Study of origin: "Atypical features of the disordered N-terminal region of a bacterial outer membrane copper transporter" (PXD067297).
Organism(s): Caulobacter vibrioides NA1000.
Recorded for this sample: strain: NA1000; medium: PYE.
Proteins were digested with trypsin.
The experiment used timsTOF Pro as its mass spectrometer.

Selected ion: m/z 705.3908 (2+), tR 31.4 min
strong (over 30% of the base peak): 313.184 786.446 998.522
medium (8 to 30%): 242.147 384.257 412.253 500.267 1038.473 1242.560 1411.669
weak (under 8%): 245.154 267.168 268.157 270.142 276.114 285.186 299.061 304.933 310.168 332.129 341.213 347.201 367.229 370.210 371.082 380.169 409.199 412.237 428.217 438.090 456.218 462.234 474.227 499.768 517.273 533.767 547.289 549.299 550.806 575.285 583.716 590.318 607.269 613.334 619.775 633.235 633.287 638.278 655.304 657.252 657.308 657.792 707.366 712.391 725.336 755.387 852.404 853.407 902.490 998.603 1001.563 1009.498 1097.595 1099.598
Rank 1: AVAAVPDPVGVATSR
Confidence in the match: leaning
Neutral mass: 1408.767 Da
Labelled peaks:
  590.318 y6
  786.446 y8
  998.522 y10
  499.768 y10++
  1097.595 y11
  549.299 y11++
  242.147 b3
  313.184 b4
  412.253 b5
  384.257 a5